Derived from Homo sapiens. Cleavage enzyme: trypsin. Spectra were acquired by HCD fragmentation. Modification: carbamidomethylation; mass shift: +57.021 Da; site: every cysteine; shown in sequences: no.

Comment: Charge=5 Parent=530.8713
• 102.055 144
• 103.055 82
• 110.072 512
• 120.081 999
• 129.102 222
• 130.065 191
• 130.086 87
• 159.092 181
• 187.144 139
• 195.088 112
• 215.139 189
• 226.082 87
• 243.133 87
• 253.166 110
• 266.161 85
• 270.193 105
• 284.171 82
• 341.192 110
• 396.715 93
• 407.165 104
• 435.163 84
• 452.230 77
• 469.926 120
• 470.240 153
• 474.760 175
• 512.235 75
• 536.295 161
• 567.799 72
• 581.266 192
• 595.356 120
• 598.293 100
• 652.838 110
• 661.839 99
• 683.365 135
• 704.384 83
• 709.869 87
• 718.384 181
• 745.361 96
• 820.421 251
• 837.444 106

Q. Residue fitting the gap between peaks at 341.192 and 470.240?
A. Gap of 129.048 observed, consistent with residue mass 129.043 for glutamate (E).

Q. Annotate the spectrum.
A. y2 +HK at 284.17, y3 +G at 341.19, y4 +E at 470.24, y5 +Q at 598.29, y6 +F at 745.36, b2 +LR at 270.19, b4 +HE at 536.30, b5 +F at 683.37, b6 +H at 820.42, b7 2+ +K at 474.76, b8 2+ +W at 567.80, b10 2+ +ST at 661.84, b11 2+ +I at 718.38, y1-H2O at 129.10, y1-NH3 at 130.09, y2-H2O at 266.16, y5-NH3 at 581.27, b2-NH3 at 253.17, b10-H2O 2+ at 652.84, b11-NH3 2+ at 709.87, int TI-CO at 187.14, int GH at 195.09, int TI at 215.14, int IE at 243.13, E immonium at 102.06, H immonium at 110.07, F immonium at 120.08, W immonium at 159.09

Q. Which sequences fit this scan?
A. LRHEFHKWSTIIENNFQEGHK [0.99]

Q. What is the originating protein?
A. Interferon-induced GTP-binding protein Mx1 (MX1, P20591), residues 407 to 427.

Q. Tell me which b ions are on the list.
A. b2, b4, b5, b6, b7, b8, b10 and b11.